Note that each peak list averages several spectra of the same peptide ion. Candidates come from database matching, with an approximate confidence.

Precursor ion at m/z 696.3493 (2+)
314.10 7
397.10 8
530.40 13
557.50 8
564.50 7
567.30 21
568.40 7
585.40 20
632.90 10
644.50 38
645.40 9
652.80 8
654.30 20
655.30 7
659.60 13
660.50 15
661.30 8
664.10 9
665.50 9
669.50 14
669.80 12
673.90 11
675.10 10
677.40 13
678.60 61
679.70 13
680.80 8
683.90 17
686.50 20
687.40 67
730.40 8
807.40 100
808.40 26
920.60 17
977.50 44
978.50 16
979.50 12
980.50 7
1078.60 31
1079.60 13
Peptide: SPETGIYNNLQR, probability 99%
Chemical formula: C59H94N18O21
Share of listed intensity explained: 59%
Backbone bonds with an ion: 6 of 11
Protein's organism: Schizosaccharomyces pombe
Order not fixed by the main ion series: S1-E3, N9-R12
Peaks accounted for:
314.10 b3
530.40 y4
557.50 a6
567.30 b6-H2O
568.40 b6-H2O 13C
585.40 b6
644.50 y5
645.40 y5 13C
687.40 precursor-H2O^2
730.40 b7-H2O
807.40 y6
808.40 y6 13C
920.60 y7
977.50 y8
978.50 y8 13C
1078.60 y9
1079.60 y9 13C

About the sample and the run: Material from Schizosaccharomyces pombe was analysed. Fragmentation used: CID. Fragment tolerance: 0.5 m/z.